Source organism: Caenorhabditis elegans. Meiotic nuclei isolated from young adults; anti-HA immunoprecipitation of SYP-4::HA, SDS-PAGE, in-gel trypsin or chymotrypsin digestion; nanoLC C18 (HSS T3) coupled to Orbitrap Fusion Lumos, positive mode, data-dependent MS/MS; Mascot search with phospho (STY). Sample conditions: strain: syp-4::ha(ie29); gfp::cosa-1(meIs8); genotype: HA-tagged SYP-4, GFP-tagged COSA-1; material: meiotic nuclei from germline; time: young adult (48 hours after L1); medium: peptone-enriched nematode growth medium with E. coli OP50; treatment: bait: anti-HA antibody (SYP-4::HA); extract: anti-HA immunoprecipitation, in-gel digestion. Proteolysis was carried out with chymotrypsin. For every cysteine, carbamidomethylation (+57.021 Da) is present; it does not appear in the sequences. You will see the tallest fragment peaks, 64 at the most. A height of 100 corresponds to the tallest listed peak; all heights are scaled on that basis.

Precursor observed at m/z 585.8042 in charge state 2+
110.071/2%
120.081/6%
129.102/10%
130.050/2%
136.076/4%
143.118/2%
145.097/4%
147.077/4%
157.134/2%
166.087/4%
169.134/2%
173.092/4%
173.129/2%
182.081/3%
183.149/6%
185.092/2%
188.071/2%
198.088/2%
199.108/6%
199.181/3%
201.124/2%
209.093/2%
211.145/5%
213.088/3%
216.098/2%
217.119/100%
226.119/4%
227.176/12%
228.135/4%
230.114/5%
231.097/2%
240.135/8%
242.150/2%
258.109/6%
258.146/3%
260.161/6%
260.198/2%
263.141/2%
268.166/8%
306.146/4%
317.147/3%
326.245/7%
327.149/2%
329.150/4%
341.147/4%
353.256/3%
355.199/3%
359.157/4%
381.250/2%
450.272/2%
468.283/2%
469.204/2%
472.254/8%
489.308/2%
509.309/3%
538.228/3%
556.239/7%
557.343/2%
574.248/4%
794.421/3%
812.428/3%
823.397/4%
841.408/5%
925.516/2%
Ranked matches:
1. QETQSPIGLPT [high]
Formula: C50H83N13O19
Calculated mass: 1169.5928 Da
Error: +0.9 ppm
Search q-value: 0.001
Precursor neutral mass: 1169.594 Da
Residues whose order the peaks leave open: Q1-E2, Q4-S5, P6-G8, P10-T11
Explained peaks: y2 (217.119), PIG internal (268.166), b5-H2O (556.239), PI-CO internal (183.149), y2-H2O (199.108), b2 (258.109), PI internal (211.145), b8 (841.408), a2 (230.114), b8-H2O (823.397), b5 (574.248), b3 (359.157), b3-H2O (341.147), SPIG internal (355.199), TQS internal (317.147), ET-H2O internal (213.088), PIGL internal (381.250), QS internal (216.098), QS-H2O internal (198.088), SP internal (185.092), b4-H2O (469.204), ET internal (231.097)